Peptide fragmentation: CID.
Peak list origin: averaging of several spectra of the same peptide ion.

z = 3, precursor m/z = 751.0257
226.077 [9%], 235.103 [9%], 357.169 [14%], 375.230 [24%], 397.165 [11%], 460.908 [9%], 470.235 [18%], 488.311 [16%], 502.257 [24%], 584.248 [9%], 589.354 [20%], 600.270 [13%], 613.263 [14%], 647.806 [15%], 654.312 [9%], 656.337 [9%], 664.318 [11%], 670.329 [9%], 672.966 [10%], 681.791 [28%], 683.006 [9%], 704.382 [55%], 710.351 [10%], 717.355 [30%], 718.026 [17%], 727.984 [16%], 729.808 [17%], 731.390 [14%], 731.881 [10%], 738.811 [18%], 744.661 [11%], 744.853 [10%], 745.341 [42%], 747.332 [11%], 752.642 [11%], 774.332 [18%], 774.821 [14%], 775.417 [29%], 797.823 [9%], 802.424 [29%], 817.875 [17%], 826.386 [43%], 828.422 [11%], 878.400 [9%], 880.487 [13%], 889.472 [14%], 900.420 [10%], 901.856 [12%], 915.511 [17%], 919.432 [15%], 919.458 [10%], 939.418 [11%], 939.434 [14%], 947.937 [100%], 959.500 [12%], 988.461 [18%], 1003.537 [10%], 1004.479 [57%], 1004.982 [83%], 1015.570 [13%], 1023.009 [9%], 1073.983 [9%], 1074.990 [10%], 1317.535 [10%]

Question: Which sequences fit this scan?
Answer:
1. NEIGWFDKEENNADTLSLR (confident, 99%)

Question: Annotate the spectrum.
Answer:
y3+ 375.230
y4+ 488.311
y5+ 589.354
y6+ 704.382
y7+ 775.417
y8+ 889.472
y9++ 502.257
y14++ 826.386
y15++ 919.432
y16++ 947.937
y17++ 1004.479
b3+ 357.169
b5+ 600.270
b6+ 747.332
b11++ 681.791
b12++ 738.811
b13++ 774.332
y14-NH3++ 817.875
y16-NH3++ 939.434
b2-H2O+ 226.077
b4-NH3+ 397.165
b12-H2O++ 729.808
p-NH3+++ 745.341
b13++ iso1 774.821
y17++ iso1 1004.982